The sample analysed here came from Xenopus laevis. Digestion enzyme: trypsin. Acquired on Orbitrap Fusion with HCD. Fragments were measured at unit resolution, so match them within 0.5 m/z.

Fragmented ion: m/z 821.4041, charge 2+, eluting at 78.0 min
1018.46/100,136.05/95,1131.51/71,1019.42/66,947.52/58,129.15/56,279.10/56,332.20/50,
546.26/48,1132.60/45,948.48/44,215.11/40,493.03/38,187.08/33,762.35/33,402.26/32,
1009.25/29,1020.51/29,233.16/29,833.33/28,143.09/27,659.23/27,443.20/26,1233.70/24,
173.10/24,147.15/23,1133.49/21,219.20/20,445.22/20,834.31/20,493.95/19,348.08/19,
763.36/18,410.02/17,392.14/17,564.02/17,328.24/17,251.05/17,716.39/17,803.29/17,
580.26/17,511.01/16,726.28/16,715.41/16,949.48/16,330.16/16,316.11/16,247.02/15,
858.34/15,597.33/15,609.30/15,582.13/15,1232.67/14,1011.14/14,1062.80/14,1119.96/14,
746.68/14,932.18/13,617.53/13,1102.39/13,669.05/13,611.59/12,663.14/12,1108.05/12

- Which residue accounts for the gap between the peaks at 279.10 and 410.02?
  Here the gap is 130.92, a match for methionine (M) with its residue mass of 131.04.

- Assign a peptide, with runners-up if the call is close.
  YDMTLANACITLGQK (99%)

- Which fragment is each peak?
  m/z 147.15: y1 +K
m/z 332.20: y3 +GQ
m/z 445.22: y4 +L
m/z 546.26: y5 +T
m/z 659.23: y6 +I
m/z 762.35: y7 +C
m/z 833.33: y8 +A
m/z 947.52: y9 +N
m/z 1018.46: y10 +A
m/z 1131.51: y11 +L
m/z 1232.67: y12 +T
m/z 279.10: b2 +YD
m/z 410.02: b3 +M
m/z 511.01: b4 +T
m/z 129.15: y1-H2O
m/z 392.14: b3-H2O
m/z 493.03: b4-H2O
m/z 251.05: a2
m/z 763.36: y7 isotope
m/z 948.48: y9 isotope
m/z 1019.42: y10 isotope
m/z 1132.60: y11 isotope

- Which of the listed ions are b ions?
  b2, b3 and b4.